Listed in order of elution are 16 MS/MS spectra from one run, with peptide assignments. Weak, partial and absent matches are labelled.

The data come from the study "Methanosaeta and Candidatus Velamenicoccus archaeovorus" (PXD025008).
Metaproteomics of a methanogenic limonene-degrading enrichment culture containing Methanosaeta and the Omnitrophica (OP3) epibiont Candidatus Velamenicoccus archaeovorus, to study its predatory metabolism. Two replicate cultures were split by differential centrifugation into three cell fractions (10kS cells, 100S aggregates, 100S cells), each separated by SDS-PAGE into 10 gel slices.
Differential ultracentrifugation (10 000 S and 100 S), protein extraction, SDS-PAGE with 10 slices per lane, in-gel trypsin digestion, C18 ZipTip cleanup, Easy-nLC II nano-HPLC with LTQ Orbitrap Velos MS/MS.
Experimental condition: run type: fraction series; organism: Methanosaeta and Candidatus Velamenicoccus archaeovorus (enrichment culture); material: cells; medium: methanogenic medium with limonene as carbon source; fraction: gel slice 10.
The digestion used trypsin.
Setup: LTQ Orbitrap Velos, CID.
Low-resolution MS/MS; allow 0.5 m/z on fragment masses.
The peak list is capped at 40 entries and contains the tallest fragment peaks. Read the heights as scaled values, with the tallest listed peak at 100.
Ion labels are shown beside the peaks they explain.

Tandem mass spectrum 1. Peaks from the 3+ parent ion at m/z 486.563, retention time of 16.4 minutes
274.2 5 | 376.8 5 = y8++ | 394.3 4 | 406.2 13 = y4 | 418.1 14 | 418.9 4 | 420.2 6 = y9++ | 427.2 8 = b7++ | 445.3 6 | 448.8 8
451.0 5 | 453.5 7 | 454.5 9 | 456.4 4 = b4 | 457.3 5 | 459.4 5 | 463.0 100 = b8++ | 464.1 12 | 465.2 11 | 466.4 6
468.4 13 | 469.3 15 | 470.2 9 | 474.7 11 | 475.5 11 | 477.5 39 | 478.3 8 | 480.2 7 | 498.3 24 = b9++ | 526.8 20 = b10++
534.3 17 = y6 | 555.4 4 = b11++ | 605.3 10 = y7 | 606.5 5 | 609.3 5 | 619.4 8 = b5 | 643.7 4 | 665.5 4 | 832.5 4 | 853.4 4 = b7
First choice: RDIAYSM[Oxidation]AAGGSSR
Chance of being right: 99%
Mods: oxidation on M7
Precursor neutral mass: 1456.667 Da
Order taken from the database: R1-A4, S12-R14

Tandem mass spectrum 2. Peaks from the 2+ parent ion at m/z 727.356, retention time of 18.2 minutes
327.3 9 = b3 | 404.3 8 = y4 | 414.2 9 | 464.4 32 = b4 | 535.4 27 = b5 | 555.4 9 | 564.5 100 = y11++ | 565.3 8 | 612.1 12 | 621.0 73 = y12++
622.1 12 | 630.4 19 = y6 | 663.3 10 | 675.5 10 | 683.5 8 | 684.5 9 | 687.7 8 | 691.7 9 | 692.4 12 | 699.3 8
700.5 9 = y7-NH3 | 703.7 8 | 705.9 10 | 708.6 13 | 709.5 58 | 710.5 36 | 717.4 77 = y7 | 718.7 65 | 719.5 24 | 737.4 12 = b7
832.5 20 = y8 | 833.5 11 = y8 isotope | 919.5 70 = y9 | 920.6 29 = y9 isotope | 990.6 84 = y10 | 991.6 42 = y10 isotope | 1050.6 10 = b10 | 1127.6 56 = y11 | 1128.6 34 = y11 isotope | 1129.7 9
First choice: NVIHASDSPESAAR
Chance of being right: 99%
Mods: none
Precursor neutral mass: 1452.697 Da
Order taken from the database: N1-V2, P9-E10, S11-R14

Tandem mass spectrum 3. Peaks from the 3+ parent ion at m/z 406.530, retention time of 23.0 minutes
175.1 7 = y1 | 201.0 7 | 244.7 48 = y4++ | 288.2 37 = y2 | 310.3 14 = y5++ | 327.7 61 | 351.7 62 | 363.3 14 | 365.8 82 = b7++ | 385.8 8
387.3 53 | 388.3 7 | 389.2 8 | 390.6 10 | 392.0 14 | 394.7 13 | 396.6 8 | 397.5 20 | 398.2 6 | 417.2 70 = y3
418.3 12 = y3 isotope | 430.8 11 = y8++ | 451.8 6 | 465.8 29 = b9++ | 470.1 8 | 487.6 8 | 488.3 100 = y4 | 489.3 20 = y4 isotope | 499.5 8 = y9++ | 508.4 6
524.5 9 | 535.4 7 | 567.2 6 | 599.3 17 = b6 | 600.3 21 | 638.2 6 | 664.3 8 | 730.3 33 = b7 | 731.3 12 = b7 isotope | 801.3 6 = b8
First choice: GYHPSGMAEIR
Chance of being right: 99%
Mods: none
Precursor neutral mass: 1216.568 Da
Order taken from the database: G1-Y2, P4-G6

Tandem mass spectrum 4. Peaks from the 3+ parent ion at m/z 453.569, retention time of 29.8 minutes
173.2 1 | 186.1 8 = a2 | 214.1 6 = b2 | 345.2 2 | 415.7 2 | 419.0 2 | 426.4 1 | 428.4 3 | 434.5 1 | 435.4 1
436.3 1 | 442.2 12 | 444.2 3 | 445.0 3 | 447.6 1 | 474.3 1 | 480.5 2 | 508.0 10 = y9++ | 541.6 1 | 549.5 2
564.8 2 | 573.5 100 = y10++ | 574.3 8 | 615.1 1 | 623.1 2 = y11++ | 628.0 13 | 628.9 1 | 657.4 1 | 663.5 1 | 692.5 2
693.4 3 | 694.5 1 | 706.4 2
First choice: NVMANHLAM[Oxidation]ITK
Chance of being right: 95%
Mods: oxidation on M9
Precursor neutral mass: 1357.685 Da
Order taken from the database: A4-K12

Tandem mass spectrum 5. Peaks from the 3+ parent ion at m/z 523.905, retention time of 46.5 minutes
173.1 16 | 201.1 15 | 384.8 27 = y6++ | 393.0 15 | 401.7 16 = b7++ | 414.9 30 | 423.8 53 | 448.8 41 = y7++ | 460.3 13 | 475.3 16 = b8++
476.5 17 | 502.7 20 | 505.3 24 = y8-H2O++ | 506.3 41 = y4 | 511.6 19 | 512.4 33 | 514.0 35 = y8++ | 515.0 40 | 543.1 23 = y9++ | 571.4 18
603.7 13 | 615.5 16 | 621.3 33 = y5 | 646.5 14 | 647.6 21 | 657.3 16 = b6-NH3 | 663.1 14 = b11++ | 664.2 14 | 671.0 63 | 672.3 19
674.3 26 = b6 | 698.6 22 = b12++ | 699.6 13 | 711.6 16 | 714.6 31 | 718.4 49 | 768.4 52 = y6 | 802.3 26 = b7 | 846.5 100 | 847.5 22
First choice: LEENGMQFDM[Oxidation]LAR
Chance of being right: 99%
Mods: oxidation on M10
Precursor neutral mass: 1568.693 Da
Order taken from the database: L1-N4, M10-L11

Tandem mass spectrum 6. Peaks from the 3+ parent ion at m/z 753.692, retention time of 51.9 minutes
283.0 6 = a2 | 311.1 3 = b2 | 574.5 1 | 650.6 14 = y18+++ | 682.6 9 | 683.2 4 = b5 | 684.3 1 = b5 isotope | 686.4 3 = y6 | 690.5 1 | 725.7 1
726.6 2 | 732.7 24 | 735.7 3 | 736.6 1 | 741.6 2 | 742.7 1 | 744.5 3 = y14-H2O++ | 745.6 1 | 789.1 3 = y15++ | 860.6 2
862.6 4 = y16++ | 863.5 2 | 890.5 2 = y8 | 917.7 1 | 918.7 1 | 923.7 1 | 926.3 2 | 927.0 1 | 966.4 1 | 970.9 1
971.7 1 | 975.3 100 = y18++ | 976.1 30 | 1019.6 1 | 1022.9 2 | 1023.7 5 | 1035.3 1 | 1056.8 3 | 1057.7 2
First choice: M[Oxidation]YPQFAATADKEGFPEIAEK
Chance of being right: 90%
Mods: oxidation on M1
Precursor neutral mass: 2258.054 Da
Order taken from the database: M1-Y2, P3-Q4, A6-E12, G13-F14, P15-K20

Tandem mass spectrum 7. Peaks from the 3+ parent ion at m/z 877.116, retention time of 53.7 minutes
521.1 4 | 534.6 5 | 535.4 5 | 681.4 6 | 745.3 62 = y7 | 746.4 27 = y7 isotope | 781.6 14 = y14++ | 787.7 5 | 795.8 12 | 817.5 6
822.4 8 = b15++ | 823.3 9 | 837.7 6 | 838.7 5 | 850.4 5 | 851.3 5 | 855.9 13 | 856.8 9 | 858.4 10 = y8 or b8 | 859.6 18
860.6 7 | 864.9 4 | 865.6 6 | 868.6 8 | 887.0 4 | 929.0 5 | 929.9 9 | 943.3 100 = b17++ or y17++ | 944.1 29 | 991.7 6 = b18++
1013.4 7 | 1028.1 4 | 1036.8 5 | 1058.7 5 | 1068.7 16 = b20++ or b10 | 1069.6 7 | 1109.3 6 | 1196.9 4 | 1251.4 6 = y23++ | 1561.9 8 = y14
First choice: KGIDTTKNPIPFEMAQIPGPEM[Oxidation]AK
Chance of being right: 90%
Mods: oxidation on M22
Precursor neutral mass: 2628.326 Da
Order taken from the database: G2-I10, P11-A15, Q16-I17, G19-K24

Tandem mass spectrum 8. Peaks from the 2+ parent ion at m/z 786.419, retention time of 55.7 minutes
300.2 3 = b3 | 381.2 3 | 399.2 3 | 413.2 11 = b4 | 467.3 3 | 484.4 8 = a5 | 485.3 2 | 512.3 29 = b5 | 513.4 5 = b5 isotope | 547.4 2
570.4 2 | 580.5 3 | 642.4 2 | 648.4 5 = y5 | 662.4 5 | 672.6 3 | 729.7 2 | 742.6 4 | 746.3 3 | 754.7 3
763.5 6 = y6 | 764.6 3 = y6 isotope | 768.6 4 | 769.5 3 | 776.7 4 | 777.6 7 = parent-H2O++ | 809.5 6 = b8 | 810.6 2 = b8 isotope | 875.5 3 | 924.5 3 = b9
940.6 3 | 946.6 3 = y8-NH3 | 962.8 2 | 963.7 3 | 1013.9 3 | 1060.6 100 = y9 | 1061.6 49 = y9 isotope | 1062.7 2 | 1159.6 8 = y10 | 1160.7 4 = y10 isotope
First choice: GLEIVPEADPYQLK
Chance of being right: 90%
Mods: none
Precursor neutral mass: 1570.823 Da
Order taken from the database: G1-E3, P6-A8, P10-K14

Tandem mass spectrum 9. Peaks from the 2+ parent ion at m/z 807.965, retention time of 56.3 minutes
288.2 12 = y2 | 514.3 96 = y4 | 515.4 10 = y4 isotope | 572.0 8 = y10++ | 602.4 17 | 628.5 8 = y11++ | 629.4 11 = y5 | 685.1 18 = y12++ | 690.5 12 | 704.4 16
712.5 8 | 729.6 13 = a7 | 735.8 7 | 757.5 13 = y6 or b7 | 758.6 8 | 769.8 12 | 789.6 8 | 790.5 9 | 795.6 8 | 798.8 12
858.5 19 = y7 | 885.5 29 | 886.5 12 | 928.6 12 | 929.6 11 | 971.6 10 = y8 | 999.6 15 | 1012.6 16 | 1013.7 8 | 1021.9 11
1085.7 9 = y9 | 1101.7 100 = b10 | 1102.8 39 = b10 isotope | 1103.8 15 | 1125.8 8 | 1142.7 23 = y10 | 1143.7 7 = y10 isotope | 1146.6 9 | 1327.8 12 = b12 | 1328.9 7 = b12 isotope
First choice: VFLIGNLTKDPELR
Chance of being right: 99%
Mods: none
Precursor neutral mass: 1613.915 Da
Order taken from the database: V1-F2, T8-K9, P11-E12, L13-R14

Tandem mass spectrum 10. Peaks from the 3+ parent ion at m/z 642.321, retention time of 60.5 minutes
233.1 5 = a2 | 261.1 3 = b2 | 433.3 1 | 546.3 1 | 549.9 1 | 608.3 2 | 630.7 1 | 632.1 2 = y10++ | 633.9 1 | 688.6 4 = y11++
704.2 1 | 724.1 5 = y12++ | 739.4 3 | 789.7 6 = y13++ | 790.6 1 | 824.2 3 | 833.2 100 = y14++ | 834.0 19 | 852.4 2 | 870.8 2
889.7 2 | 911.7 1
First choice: FISMALEEMERDNLVK
Chance of being right: 90%
Mods: none
Precursor neutral mass: 1923.941 Da
Order taken from the database: F1-I2, E7-K16

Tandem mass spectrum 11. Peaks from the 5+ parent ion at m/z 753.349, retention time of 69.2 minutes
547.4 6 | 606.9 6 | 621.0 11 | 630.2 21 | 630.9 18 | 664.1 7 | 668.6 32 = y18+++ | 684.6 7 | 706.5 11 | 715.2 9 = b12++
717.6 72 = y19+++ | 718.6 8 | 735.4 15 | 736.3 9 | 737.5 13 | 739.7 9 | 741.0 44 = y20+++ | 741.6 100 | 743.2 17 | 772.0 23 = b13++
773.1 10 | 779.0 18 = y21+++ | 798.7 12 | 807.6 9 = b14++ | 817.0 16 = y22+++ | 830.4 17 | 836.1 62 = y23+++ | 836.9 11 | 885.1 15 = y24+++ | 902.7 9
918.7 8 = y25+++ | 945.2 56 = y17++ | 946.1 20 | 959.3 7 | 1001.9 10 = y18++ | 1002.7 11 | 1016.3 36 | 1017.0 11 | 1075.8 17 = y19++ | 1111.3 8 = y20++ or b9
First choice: YYHVNADM[Oxidation]TFGNLAFNPDDYHAAVDEVIAAM[Oxidation]KK
Chance of being right: 90%
Mods: oxidation on M8 and oxidation on M31
Precursor neutral mass: 3761.709 Da
Order taken from the database: Y1-M8, P17-K33

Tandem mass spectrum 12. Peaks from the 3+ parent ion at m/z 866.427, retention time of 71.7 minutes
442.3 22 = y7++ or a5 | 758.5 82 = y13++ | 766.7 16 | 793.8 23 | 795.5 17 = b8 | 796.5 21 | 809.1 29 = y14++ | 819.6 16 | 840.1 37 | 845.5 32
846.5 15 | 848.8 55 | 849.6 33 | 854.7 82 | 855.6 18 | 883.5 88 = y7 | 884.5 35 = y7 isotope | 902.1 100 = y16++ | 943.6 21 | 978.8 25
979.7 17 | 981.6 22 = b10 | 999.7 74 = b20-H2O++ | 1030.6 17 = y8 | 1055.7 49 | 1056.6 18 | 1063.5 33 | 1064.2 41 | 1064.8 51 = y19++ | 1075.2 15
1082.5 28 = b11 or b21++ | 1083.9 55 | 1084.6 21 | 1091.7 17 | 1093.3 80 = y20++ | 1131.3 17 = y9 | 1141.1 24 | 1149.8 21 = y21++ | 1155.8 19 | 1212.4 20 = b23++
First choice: VTVIGPDLGETPEGTTM[Oxidation]PFGM[Oxidation]IFR
Chance of being right: 90%
Mods: oxidation on M17 and oxidation on M21
Precursor neutral mass: 2596.259 Da
Order taken from the database: V1-V3, P6-L8, G9-E10, P12-T15, P18-F23

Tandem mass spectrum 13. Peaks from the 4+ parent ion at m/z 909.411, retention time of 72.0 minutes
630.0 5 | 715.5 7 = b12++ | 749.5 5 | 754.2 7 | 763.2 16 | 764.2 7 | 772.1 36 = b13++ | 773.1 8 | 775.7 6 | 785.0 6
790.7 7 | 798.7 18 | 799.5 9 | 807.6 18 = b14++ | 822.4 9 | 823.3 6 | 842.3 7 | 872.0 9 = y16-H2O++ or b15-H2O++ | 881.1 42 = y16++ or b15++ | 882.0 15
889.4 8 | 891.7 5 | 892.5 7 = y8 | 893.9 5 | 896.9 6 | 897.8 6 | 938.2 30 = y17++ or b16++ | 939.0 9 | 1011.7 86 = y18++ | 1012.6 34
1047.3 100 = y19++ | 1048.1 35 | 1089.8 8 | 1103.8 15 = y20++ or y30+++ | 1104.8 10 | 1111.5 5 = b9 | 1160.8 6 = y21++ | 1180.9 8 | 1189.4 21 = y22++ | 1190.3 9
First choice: YYHVNADM[Oxidation]TFGNLAFNPDDYHAAVDEVIAAM[Oxidation]K
Chance of being right: 90%
Mods: oxidation on M8 and oxidation on M31
Precursor neutral mass: 3633.615 Da
Order taken from the database: Y1-T9, F15-V24, D25-K32

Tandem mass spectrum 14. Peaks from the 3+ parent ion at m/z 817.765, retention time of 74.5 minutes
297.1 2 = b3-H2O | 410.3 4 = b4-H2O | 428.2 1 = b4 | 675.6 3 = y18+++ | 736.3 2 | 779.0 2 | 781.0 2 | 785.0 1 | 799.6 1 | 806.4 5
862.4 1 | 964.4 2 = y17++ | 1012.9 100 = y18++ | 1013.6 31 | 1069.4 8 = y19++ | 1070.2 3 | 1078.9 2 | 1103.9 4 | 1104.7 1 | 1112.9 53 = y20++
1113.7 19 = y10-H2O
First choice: VQSIPGFYGEELIEGVVIKDMK
Chance of being right: 90%
Mods: none
Precursor neutral mass: 2450.273 Da
Order taken from the database: V1-Q2, G6-K22

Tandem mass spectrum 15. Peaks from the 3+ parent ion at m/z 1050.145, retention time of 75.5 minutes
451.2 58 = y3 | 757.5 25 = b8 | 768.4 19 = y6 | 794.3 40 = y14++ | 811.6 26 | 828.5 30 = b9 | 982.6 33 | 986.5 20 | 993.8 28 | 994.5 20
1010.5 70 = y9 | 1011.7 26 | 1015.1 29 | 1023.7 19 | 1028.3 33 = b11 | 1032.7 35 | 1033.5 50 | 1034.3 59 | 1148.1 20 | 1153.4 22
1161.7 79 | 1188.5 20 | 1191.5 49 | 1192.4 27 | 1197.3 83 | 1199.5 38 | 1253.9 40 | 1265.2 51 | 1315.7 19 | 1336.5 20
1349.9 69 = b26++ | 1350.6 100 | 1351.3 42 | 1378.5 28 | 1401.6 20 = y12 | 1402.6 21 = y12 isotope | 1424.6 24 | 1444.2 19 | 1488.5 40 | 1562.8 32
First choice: NAMNAAALASIYEQIGEMEMGNAM[Oxidation]GIFER
Chance of being right: 65%
Lower-ranked matches: NAMNAAALASIYEQIGEMEM[Oxidation]GNAMGIFER (confidence 15%); NAMNAAALASIYEQIGEM[Oxidation]EMGNAMGIFER (confidence 10%)
Precursor neutral mass: 3147.413 Da

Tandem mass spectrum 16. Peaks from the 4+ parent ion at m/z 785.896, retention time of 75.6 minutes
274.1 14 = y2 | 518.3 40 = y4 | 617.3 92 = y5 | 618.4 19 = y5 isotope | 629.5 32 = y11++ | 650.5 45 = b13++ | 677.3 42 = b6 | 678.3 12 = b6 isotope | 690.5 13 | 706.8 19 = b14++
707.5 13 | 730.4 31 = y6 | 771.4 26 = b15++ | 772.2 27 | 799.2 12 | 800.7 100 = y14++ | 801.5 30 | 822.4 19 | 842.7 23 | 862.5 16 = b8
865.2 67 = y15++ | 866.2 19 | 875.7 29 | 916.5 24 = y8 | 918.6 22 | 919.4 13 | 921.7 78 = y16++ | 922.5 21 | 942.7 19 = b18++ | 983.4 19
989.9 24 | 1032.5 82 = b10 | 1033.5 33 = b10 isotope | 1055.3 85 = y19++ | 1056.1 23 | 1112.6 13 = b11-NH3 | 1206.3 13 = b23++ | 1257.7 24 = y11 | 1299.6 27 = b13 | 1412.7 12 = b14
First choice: AEEIAYGQGLPAVIEPNMPMIDAIVEDVR
Chance of being right: 99%
Mods: none
Precursor neutral mass: 3139.555 Da
Order taken from the database: A1-Y6, G7-Q8, G9-L10, P11-V13, P16-M18, P19-I21, D22-A23, E26-D27, V28-R29